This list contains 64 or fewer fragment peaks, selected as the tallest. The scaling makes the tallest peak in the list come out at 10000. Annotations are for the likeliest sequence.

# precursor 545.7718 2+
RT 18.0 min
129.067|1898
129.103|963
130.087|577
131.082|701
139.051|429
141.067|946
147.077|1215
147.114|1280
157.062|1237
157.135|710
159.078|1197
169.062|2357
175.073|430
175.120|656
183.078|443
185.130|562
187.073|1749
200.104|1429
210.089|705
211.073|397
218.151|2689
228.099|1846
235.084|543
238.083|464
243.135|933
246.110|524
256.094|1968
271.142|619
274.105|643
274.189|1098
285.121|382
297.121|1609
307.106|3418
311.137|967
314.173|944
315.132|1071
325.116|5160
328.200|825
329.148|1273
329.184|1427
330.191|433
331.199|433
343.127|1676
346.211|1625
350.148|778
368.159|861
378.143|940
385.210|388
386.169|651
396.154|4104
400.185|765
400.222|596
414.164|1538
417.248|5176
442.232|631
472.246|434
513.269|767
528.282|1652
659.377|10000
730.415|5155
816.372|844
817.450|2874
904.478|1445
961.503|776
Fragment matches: y1 +K = 147.114 | y2 +A = 218.151 | y3 +Q = 346.211 | y4 +A = 417.248 | y6 +IE = 659.377 | y6(2+) = 330.191 | y7 +A = 730.415 | y8 +S = 817.450 | y9 +S = 904.478 | y10 +G = 961.503 | b2 +EG = 187.073 | b3 +S = 274.105 | y1-H2O = 129.103 | y1-NH3 = 130.087 | y3-H2O = 328.200 | y3-NH3 = 329.184 | y4-NH3 = 400.222 | y5-H2O = 528.282 | y10-H2O(2+) = 472.246 | b2-H2O = 169.062 | b3-H2O = 256.094 | b4-H2O = 343.127 | b5-H2O = 414.164 | a2 = 159.078 | a3 = 246.110 | SS-CO internal = 147.077 | SS-H2O internal = 157.062 | AI-CO internal = 157.135 | SS internal = 175.073 | AI internal = 185.130 | AQ internal = 200.104 | IE internal = 243.135 | AQA internal = 271.142 | EAQ-H2O internal = 311.137 | AIE internal = 314.173 | EAQ internal = 329.148 | AIEA internal = 385.210 | EAQA internal = 400.185 | IEAQ internal = 442.232
Proposed peptide: EGSSAIEAQAK
P(correct): 0.99
Also possible: none
Formula: C44H75N13O19
Monoisotopic mass: 1089.5302 Da
Precursor mass error: -1.1 ppm
Backbone bonds with an ion: 9 of 10
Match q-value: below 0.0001
Taxon: Trichoplusia ni
Neutral mass: 1089.529 Da

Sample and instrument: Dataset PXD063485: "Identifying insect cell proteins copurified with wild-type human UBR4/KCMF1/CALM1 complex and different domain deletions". Material from Trichoplusia ni was analysed. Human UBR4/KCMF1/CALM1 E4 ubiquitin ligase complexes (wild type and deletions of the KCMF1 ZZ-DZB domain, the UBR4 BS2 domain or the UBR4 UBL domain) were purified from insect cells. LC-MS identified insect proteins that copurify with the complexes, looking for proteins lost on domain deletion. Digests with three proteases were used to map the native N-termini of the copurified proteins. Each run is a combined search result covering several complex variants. The sample: strain: High Five cells; material: purified recombinant human UBR4/KCMF1/CALM1 complex with copurified insect proteins; extract: HisTrap affinity and size-exclusion purification. Cleaved with trypsin. Precursors were fragmented using HCD; instrument: Orbitrap Exploris 480.